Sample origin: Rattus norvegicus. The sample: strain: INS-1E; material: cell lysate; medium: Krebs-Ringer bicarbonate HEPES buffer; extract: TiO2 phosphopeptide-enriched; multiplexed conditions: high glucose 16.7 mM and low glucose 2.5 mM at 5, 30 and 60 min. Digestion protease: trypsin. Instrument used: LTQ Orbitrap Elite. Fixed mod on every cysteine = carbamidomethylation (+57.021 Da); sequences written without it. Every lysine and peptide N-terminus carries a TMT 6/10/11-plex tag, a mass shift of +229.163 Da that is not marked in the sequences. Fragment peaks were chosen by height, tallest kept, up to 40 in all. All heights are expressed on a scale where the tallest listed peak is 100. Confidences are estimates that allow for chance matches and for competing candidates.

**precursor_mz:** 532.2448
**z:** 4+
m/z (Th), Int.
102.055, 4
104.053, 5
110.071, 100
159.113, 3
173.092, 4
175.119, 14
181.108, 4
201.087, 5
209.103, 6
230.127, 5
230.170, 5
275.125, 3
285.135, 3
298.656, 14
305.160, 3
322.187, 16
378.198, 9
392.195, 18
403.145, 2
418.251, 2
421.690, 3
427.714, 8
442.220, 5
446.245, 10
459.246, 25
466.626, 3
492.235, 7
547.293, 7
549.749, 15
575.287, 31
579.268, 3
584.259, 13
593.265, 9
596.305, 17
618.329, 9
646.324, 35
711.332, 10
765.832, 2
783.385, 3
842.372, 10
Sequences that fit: {"SEEAHAEDSVMDHHFR": "firm, 99%"}
Modifications: only the fixed ones
Chemical formula: C86[13C]4H133N26[15N]O31S
Calculated mass: 2124.9486 Da
Error: +0.7 ppm
Cleavages seen: 14 of 15
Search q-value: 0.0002
Source protein: SERPINE1 mRNA-binding protein 1 (Serbp1, Q6AXS5)
Peaks accounted for: y_1 = 175.119; y_2 = 322.187; y_3 = 459.246; y_3^2 = 230.127; y_4 = 596.305; y_4^2 = 298.656; y_5 = 711.332; y_6 = 842.372; y_6^2 = 421.690; b_2 = 446.245; b_3 = 575.287; b_4 = 646.324; b_5 = 783.385; b_5^2 = 392.195; b_6^2 = 427.714; b_7^2 = 492.235; b_8^2 = 549.749; b_9^2 = 593.265; b_12^2 = 765.832; y_2-NH3 = 305.160; y_3-NH3 = 442.220; b_9-H2O^2 = 584.259; a_2 = 418.251; a_3 = 547.293; a_4 = 618.329; int EA-CO = 173.092; int AH-CO = 181.108; int EA = 201.087; int AH = 209.103; int HH = 275.125; int HF = 285.135; int AEDS = 403.145; immonium E = 102.055; immonium M = 104.053; immonium H = 110.071; intact tag = 230.170